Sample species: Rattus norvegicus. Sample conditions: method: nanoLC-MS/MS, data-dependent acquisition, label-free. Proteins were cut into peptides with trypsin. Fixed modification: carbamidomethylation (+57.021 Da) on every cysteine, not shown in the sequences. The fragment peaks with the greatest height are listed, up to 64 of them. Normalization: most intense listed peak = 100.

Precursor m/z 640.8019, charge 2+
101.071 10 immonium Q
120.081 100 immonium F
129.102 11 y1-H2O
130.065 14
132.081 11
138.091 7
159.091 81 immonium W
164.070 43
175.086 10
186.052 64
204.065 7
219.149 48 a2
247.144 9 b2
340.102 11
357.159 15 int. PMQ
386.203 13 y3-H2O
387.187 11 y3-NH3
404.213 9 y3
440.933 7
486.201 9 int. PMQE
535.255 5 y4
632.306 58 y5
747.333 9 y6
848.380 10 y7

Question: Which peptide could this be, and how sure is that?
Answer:
* VFWTDPMQEK: 0.99

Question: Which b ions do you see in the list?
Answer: b2.

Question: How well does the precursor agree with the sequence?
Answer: Against the calculated m/z of 640.8026, the error is -1.1 ppm.